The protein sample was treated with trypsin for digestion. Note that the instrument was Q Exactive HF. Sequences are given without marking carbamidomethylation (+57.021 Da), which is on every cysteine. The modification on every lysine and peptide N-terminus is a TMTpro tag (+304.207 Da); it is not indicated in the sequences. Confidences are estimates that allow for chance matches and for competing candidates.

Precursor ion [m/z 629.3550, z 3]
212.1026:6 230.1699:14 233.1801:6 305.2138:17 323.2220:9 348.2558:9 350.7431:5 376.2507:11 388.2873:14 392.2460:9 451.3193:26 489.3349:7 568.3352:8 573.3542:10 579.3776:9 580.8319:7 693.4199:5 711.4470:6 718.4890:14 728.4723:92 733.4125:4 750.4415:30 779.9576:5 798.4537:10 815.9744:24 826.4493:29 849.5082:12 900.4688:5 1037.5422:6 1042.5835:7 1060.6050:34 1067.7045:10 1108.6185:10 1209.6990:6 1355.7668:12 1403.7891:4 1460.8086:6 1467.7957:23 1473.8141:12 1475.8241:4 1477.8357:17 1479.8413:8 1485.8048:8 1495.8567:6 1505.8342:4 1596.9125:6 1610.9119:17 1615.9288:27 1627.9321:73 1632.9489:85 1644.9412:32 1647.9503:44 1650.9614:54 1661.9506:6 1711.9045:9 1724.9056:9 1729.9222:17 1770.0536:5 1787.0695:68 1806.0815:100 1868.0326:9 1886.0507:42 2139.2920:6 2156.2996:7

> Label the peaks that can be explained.
451.32 y1, 579.38 y2, 693.42 y3, 750.44 y4, 849.51 y5, 1060.61 y7, 376.25 b1, 489.33 b2, 323.22 b3^2, 826.45 b4, 1037.54 b6, 733.41 y4-NH3, 728.47 b4-H3PO4, 1209.70 b9-H3PO4, 348.26 a1, 798.45 a4, 1886.05 parent, 305.21 intact tag

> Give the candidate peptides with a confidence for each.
{"ALRT[+79.9663]PNVGNQK": 0.99}

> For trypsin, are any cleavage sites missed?
1, after R3.

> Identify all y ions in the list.
y1, y2, y3, y4, y5 and y7.